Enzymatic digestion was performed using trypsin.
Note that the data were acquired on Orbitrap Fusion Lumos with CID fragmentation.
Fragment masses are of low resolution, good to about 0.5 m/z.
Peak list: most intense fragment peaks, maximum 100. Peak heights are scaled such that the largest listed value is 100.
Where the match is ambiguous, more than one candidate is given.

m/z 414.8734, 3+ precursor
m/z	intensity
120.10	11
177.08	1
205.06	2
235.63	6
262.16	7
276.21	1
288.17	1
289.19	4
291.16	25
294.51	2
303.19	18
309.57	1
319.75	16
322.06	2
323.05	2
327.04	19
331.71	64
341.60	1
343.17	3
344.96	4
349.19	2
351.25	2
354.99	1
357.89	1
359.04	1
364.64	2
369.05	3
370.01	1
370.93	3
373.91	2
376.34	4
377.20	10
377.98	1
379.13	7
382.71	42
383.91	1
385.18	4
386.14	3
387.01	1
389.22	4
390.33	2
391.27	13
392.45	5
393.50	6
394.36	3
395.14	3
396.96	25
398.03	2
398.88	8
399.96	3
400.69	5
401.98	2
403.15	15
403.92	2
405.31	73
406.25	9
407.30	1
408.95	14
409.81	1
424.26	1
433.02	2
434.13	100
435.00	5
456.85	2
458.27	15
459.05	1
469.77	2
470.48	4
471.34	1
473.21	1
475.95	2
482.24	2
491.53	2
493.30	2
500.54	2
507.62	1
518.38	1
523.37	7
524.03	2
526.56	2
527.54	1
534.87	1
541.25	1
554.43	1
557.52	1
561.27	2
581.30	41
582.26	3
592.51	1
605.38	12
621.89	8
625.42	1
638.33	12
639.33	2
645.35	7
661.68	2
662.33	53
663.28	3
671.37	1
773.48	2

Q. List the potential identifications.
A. (+229.16)-GGNFGFGDSR [confident, 99%]

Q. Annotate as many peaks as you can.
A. 120.10 [imm(F)]; 262.16 [y2]; 291.16 [y5++]; 303.19 [b4++]; 319.75 [y6++]; 331.71 [b5++]; 377.20 [y3]; 405.31 [b6++]; 408.95 [parent-H2O+++]; 434.13 [y4]; 435.00 [y4 iso1]; 458.27 [b3]; 581.30 [y5]; 582.26 [y5 iso1]; 605.38 [b4]; 638.33 [y6]; 639.33 [y6 iso1]; 645.35 [b5-NH3]; 662.33 [b5]; 663.28 [b5 iso1]

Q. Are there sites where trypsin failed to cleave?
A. No site was missed.

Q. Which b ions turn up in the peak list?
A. b3, b4, b5 and b6.